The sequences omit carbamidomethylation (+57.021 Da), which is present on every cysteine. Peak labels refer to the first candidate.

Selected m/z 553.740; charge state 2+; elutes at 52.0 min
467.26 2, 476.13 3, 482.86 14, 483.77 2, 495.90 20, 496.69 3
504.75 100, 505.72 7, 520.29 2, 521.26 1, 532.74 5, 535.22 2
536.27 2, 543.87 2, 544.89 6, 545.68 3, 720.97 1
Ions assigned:
* 476.13 = b4
* 504.75 = precursor-H3PO4++
* 544.89 = precursor-H2O++
Possible identities:
- (+42.01)-MNTSFT(+79.97)RK - 0.70
- (+42.01)-MNTS(+79.97)FTRK - 0.20
- (+42.01)-MNT(+79.97)SFTRK - 0.10
Source protein: 2',3'-cyclic-nucleotide 3'-phosphodiesterase (Cnp, P16330)
Position in protein: 1-8
Organism: Mus musculus

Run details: Sample species: Mus musculus. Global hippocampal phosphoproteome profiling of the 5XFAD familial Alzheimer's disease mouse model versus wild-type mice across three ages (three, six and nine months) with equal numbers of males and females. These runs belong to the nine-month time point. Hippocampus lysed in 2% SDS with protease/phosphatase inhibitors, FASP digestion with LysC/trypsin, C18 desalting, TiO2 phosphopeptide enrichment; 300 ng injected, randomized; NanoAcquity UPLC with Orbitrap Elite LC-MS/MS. Experimental condition: material: hippocampus; time: 9 months of age; extract: TiO2-enriched phosphopeptides. Protease: trypsin. The peptide ions were fragmented by CID; the mass spectrometer was LTQ Orbitrap Elite. Expect fragment mass errors of up to 0.5 m/z.